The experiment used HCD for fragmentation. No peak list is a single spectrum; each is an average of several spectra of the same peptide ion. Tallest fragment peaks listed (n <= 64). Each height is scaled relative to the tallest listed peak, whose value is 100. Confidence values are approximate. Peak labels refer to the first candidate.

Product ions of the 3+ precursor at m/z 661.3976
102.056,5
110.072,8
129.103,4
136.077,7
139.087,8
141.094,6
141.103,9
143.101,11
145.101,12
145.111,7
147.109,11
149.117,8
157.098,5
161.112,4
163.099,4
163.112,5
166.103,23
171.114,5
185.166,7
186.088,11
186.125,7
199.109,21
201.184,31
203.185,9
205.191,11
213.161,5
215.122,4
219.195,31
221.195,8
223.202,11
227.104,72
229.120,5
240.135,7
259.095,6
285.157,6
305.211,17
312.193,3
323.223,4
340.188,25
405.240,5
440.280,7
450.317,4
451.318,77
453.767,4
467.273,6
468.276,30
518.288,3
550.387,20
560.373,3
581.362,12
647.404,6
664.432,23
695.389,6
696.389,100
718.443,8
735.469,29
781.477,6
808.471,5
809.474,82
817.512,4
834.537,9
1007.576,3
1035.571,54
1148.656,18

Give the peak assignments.
immonium E = 102.056 | immonium Y = 136.077 | int VA = 171.114 | int LV-28 = 185.166 | int AN = 186.088 | int PE-28 = 199.109 | int LV = 213.161 | int PE = 227.104 | int ID = 229.120 | int VAN = 285.157 | intact tag = 305.211 | int IPE = 340.188 | a1 = 440.280 | y1 = 451.318 | b1 = 468.276 | y2 = 550.387 | b2 = 581.362 | y3-17 = 647.404 | y3 = 664.432 | b3 = 696.389 | y4-17 = 718.443 | y4 = 735.469 | a4 = 781.477 | b4 = 809.474 | y5-17 = 817.512 | y5 = 834.537 | a6 = 1007.576 | b6 = 1035.571 | b7 = 1148.656

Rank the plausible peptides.
(itraq8)-YIDIPELVANVK(itraq8) (confident)

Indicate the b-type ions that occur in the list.
b1, b2, b3, b4, b6 and b7.

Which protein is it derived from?
Mannose-6-phosphate isomerase (manA, P00946), residues 281 to 292.

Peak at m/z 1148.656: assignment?
That's b7 at m/z 1148.656, in other words the first 7 residues (YIDIPEL), charge 1+.